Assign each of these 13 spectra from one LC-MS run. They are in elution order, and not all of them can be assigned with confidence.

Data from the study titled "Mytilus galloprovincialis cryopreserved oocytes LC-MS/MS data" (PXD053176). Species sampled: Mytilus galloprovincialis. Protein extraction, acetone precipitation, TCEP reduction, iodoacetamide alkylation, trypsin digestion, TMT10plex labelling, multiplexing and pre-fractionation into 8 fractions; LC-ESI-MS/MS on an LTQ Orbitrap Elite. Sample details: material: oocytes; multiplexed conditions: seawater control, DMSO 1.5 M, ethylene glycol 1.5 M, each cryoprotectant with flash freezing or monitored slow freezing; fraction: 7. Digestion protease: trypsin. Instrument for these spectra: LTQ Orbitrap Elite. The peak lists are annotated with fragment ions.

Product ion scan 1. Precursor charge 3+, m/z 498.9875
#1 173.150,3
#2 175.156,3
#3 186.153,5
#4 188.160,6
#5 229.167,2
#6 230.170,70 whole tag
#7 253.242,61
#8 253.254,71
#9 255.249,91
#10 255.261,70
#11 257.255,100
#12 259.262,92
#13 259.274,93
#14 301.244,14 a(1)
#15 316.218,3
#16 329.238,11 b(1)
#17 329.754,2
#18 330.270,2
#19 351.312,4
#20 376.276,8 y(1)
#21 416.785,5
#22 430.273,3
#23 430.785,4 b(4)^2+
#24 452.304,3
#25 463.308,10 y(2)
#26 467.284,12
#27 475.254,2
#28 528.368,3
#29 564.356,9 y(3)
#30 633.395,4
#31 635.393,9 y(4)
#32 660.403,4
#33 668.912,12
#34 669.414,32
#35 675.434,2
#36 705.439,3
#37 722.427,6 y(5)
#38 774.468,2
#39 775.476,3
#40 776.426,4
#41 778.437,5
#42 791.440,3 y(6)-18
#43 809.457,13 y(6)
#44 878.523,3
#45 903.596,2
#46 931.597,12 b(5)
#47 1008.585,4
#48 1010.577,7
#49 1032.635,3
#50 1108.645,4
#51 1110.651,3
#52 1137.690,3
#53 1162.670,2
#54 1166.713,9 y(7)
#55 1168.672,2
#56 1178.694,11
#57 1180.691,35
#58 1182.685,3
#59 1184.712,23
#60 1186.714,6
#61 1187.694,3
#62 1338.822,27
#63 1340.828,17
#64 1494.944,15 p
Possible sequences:
1. [+229.1629]-VK[+229.1629]SSATSK[+229.1629]: strong, 90%

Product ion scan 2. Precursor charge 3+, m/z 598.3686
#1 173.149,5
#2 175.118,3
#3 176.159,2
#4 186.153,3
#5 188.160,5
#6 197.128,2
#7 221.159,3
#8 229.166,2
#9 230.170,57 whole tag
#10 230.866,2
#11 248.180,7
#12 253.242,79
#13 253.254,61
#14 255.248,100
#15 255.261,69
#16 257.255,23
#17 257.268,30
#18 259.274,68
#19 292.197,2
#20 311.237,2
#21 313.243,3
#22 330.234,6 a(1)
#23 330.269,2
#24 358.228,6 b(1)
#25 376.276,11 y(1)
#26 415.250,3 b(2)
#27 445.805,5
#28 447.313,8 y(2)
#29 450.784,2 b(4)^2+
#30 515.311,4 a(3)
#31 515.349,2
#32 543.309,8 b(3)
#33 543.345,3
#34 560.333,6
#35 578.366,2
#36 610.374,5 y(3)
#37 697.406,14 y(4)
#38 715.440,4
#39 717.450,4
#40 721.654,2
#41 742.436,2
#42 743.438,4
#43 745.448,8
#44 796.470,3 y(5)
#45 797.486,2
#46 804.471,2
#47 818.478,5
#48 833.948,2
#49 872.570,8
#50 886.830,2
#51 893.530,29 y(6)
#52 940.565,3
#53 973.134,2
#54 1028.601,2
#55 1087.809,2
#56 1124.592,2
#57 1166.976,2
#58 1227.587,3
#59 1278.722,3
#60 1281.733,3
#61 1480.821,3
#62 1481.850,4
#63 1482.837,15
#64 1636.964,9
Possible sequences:
1. [+229.1629]-QGQK[+229.1629]PVSYAK[+229.1629]: strong, 90%

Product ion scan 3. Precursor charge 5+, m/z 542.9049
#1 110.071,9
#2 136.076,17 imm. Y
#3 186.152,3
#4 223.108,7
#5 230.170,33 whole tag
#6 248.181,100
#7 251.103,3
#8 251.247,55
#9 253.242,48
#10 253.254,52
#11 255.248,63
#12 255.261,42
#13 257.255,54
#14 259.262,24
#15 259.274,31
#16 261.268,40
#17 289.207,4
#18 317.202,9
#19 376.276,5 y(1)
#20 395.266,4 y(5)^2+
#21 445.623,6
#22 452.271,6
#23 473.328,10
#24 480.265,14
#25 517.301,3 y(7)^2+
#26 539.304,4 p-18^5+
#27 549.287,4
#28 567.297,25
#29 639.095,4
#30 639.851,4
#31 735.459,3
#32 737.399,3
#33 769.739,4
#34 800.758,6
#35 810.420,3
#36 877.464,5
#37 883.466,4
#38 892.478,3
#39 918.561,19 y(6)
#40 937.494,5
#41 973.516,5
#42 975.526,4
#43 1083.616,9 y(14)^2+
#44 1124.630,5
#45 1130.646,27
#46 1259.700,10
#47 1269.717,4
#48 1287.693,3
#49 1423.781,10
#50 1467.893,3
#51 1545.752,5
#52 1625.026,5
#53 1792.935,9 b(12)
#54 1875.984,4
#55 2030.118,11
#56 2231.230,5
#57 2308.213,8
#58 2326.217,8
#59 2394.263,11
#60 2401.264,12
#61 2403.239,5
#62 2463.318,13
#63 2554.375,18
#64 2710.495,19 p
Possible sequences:
1. [+229.1629]-NSGGLYK[+229.1629]EQEIDETGRVK[+229.1629]: weak, 45%

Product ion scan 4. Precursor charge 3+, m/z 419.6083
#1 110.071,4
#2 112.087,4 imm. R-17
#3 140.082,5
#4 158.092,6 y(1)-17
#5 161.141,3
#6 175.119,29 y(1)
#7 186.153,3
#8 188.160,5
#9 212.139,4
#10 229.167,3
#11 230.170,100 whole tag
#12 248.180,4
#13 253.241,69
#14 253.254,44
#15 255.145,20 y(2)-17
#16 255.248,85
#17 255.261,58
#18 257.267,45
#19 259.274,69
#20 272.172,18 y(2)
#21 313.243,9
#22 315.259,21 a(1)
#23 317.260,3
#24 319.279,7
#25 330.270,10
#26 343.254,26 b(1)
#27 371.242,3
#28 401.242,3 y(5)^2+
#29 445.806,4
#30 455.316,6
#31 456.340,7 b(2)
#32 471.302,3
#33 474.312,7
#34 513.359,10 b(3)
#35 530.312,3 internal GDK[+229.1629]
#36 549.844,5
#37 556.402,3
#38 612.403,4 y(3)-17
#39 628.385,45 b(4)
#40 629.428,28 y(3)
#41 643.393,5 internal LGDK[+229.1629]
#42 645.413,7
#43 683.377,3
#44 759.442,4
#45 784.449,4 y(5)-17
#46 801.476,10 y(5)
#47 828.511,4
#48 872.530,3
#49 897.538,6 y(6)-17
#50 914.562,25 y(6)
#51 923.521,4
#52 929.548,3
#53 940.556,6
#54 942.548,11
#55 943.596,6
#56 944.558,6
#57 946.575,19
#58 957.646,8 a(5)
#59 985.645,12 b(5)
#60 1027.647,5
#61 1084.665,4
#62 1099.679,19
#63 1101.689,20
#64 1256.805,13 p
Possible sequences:
1. [+229.1629]-ILGDK[+229.1629]PR: strong, 90%

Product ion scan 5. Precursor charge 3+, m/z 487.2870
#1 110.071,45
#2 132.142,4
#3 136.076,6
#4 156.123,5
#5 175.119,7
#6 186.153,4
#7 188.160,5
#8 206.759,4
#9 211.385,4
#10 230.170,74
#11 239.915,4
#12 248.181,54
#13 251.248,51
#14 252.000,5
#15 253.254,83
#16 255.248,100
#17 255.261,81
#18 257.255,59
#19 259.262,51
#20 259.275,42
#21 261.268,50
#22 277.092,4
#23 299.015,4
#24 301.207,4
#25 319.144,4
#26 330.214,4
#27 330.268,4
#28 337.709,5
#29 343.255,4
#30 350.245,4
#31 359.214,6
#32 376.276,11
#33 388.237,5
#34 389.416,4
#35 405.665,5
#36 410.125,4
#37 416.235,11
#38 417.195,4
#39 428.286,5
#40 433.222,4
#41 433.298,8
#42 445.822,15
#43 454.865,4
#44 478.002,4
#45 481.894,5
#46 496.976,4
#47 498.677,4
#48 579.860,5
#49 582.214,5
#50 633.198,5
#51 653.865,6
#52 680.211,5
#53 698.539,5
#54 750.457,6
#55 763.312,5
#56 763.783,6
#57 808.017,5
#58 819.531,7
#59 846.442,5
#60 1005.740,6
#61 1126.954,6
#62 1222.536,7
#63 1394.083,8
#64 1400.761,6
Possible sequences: no confident match

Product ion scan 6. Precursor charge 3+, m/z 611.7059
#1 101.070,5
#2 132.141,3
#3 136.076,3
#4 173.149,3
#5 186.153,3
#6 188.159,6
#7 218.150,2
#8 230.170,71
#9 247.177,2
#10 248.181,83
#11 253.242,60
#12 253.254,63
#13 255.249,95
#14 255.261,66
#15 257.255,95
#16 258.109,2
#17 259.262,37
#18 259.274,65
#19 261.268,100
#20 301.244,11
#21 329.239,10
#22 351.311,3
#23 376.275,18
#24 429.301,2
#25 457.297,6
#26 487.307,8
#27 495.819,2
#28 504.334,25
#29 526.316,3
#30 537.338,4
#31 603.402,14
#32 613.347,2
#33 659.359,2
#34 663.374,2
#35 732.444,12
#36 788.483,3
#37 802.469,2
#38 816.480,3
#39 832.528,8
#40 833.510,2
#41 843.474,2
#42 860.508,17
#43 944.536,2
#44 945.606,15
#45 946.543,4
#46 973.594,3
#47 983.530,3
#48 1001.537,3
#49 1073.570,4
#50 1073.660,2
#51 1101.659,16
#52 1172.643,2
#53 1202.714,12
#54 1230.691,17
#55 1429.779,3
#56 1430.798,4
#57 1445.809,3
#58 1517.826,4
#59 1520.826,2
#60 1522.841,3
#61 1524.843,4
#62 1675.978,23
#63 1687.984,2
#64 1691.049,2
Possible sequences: none found

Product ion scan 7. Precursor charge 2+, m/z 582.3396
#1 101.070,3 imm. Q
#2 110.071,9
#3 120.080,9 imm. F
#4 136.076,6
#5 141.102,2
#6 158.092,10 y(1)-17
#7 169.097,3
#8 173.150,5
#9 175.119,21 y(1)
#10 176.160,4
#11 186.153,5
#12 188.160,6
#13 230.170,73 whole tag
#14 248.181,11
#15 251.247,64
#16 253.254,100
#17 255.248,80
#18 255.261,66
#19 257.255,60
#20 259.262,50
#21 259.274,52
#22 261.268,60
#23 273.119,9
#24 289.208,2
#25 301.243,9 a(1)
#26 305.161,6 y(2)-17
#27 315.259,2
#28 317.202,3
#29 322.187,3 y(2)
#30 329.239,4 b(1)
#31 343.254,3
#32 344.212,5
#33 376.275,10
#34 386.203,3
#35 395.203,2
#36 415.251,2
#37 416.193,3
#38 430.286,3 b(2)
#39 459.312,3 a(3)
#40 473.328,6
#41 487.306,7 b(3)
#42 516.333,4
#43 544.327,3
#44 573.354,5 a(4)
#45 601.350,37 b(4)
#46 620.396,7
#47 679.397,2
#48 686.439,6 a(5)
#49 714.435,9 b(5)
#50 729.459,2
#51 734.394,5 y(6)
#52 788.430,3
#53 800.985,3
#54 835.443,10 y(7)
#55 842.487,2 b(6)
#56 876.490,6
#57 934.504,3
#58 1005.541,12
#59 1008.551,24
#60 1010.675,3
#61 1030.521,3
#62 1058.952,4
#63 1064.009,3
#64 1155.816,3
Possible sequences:
1. [+229.1629]-VTGNIQFR: strong, 90%

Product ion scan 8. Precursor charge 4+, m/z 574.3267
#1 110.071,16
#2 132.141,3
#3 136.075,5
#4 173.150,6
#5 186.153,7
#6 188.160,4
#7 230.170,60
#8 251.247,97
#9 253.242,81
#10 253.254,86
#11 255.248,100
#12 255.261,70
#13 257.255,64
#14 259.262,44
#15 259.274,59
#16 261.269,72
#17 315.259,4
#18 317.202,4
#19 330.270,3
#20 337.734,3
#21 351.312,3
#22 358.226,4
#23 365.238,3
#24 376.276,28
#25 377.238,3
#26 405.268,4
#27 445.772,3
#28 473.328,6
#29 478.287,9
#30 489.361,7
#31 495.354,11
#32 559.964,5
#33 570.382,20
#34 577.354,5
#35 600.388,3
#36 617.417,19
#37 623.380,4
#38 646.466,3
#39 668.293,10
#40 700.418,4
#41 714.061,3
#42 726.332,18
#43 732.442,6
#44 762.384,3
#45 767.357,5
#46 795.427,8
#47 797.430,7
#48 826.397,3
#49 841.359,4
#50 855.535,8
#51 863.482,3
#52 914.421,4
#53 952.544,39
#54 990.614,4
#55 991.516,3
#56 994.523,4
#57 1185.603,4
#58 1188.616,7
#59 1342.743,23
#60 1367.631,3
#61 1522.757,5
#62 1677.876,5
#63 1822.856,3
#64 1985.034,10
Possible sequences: no reliable match

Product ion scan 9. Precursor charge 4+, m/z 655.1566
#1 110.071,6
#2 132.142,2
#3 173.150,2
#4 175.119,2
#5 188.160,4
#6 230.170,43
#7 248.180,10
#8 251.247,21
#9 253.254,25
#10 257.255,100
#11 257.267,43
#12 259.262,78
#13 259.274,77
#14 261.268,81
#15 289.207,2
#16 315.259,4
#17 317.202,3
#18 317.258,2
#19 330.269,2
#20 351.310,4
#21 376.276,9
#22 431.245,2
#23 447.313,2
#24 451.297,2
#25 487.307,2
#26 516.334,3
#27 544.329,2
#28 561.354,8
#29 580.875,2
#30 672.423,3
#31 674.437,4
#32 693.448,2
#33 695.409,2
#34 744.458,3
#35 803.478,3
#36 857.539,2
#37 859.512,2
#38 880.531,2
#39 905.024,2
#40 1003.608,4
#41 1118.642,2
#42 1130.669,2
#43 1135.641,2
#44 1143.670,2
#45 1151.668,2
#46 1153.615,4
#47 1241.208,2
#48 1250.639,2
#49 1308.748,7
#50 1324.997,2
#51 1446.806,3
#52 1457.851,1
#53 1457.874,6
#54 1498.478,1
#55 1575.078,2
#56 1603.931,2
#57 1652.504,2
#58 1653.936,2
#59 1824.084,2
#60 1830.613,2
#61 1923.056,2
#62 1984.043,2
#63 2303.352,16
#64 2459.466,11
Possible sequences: no peptide assigned

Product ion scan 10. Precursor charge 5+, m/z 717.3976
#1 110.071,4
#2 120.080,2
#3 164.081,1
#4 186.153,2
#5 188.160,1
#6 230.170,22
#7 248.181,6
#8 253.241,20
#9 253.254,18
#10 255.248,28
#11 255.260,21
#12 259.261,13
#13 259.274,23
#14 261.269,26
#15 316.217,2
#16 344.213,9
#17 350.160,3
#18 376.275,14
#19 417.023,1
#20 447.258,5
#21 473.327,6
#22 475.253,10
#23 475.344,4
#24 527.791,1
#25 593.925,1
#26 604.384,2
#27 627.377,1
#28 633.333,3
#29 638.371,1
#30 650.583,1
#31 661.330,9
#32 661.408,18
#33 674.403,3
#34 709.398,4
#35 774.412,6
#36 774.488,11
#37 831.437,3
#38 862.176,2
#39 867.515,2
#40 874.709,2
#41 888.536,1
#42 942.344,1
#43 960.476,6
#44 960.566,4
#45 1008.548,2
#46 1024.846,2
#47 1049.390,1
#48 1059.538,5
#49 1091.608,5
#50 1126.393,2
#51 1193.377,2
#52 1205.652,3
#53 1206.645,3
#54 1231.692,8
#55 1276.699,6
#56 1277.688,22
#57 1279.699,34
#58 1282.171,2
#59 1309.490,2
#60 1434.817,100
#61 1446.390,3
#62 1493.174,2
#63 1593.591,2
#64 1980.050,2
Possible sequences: unassigned
Part of the spectrum fits: [+229.1629]-NMWLGEVK[+229.1629] [z=2] - y(1) 376.275, b(2) 475.253, y(2) 475.344, y(3) 604.384, b(3) 661.330, y(4) 661.408, b(4) 774.412, y(5) 774.488, b(5) 831.437, b(6) 960.476, y(6) 960.566, y(7) 1091.608

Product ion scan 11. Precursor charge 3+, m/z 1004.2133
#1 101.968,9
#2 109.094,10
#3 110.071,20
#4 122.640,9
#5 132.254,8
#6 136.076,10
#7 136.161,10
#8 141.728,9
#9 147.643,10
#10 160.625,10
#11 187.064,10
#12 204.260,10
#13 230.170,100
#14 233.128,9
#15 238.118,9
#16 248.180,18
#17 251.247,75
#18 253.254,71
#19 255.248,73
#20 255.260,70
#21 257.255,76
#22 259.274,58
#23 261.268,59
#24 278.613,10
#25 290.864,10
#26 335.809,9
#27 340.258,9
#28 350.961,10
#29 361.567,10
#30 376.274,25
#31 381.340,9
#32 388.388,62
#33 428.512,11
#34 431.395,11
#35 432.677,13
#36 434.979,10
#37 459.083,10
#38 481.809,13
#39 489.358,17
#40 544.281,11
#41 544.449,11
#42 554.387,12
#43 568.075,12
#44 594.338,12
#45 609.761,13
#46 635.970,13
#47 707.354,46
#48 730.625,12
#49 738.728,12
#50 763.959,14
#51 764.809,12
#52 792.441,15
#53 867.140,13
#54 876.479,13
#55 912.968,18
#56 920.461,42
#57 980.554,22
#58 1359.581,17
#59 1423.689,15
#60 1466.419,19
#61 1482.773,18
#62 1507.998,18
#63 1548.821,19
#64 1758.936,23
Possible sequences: none found

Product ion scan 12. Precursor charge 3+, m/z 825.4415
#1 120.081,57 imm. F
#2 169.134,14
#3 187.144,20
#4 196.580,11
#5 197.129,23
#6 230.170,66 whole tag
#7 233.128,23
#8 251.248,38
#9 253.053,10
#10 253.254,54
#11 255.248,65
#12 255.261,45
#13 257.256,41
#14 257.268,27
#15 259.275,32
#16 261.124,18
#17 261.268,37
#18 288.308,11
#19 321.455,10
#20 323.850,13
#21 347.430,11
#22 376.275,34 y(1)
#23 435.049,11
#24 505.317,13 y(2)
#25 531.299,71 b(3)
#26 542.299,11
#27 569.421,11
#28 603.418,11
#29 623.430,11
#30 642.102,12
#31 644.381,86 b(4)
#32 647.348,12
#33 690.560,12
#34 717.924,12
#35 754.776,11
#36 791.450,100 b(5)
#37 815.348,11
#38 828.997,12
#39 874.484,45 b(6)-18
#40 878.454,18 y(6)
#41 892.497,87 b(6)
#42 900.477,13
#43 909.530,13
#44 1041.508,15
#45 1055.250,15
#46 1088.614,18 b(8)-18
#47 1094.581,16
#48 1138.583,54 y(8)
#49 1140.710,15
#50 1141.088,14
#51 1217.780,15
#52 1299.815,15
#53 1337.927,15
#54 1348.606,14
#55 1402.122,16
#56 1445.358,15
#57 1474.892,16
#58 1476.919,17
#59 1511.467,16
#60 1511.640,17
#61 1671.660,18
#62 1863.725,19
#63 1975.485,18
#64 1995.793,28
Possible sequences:
1. [+229.1629]-VSDIFTITMVPYGNAMEK[+229.1629]: very strong, 99%

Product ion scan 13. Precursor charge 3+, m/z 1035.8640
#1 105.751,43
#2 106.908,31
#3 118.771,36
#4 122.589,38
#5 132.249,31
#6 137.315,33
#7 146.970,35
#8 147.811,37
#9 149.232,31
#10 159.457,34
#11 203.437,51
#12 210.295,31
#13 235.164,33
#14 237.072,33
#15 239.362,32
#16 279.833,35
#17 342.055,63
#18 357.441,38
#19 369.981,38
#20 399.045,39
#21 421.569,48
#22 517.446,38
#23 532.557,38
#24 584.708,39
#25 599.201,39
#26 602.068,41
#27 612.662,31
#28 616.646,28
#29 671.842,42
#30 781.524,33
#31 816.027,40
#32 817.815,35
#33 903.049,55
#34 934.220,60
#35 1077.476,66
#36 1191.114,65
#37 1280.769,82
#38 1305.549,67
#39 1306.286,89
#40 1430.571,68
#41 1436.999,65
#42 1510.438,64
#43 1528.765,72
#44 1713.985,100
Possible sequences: unassigned